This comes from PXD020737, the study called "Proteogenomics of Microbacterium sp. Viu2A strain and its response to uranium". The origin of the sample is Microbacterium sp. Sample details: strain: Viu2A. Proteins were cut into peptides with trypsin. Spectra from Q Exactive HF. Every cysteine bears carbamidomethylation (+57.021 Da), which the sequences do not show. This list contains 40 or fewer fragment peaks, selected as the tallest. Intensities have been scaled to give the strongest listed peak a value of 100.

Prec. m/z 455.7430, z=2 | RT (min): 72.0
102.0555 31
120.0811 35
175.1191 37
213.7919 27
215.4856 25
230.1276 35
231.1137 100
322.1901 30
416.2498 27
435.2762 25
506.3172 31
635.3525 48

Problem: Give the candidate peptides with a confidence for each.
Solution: QFEALFR 0.99

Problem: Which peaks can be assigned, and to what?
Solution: {"E immonium": 102.0555, "F immonium": 120.0811, "y1": 175.1191, "y2": 322.1901, "y3": 435.2762, "y4": 506.3172, "y5": 635.3525}

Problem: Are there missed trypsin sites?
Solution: None were missed.

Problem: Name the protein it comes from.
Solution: Valine--tRNA ligase (valS, A0AAD3X5E4, Microbacterium maritypicum), residues 162 to 168.

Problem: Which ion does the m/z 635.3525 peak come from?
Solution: Assignment for m/z 635.3525: y5, i.e. the last 5 residues (EALFR), charge 1+.

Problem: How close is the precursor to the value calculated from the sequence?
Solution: With a calculated m/z of 455.7427, the error comes to +0.7 ppm.